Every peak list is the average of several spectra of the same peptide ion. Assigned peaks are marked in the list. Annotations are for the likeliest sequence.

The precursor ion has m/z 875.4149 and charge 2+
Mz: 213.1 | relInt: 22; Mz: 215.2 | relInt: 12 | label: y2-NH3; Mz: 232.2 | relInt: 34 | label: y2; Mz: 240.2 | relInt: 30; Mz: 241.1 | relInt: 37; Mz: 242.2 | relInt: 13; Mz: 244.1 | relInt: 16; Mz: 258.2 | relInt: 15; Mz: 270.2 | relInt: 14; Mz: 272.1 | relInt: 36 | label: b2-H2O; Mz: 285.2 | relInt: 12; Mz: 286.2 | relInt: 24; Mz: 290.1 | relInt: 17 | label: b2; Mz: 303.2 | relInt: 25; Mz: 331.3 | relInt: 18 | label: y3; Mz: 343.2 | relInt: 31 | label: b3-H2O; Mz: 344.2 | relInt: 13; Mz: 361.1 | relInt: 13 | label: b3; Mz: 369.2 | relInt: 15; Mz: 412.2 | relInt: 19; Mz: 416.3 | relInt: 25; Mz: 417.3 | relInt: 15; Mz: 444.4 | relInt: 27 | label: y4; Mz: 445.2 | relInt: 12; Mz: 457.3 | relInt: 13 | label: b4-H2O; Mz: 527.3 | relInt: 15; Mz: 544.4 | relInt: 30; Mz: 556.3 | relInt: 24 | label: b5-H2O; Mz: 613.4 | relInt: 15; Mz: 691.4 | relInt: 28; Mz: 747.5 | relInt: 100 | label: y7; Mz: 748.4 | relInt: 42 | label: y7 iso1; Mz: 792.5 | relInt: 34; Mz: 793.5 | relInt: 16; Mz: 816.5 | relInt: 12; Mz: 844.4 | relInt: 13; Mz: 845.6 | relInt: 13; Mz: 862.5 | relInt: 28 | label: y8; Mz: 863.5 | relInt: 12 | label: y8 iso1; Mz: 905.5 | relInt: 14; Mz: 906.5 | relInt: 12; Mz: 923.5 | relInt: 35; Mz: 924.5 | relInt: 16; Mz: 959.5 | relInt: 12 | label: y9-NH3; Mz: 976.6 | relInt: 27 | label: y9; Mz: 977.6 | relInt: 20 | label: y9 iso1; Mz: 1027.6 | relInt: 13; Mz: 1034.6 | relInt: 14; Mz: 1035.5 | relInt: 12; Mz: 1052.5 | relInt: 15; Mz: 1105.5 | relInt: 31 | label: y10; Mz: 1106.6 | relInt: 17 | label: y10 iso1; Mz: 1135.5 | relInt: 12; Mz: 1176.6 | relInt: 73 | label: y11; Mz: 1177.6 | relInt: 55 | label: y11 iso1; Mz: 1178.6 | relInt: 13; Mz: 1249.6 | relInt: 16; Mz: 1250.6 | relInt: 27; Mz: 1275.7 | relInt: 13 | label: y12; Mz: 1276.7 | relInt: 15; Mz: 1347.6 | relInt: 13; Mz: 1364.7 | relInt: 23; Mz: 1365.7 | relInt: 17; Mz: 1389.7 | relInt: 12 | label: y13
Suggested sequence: EC(cam)ANVAENN(deam)GFVLVGR
How sure: near certain
Molecular formula: C73H116N22O26S
Backbone bonds with an ion: 11 of 15
Source protein: Uncharacterized protein YffR (yffR, P76549)
Location: 109-124
Taxon: Escherichia coli

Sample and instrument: The sample was sourced from Escherichia coli. Fragmentation technique: HCD. Fragment m/z values are accurate only to about 0.5.